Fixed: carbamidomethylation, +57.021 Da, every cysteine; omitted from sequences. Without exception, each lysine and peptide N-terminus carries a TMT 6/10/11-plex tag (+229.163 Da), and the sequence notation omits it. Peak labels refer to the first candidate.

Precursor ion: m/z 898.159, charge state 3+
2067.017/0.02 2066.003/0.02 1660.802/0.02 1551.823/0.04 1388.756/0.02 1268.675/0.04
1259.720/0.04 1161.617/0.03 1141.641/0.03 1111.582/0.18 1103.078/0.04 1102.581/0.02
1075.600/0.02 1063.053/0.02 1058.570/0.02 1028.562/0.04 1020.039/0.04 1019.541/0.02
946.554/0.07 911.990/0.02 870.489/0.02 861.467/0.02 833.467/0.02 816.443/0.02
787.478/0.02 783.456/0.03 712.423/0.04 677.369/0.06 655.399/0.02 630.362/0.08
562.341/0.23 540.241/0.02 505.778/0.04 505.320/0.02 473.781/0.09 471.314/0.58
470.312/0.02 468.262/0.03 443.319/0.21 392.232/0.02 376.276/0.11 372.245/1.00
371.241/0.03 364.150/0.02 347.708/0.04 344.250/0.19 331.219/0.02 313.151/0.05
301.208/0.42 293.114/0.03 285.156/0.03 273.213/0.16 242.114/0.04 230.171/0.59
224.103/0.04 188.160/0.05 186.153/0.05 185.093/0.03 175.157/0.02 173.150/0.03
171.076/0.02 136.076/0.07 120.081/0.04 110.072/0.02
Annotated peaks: none made
Peptide candidates: unidentified

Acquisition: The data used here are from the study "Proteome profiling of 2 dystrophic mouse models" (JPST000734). Sample source (organism): Mus musculus. Experimental condition: strain: C57BL/6 background; material: tibialis anterior muscle; health: mixed: healthy and Duchenne muscular dystrophy models; time: 16 weeks of age; multiplexed genotypes: wild type, mdx, mdx52 (3 mice each); fraction: IEF fraction 64. The digestion used trypsin. The instrument was Q Exactive, and the fragmentation method was HCD.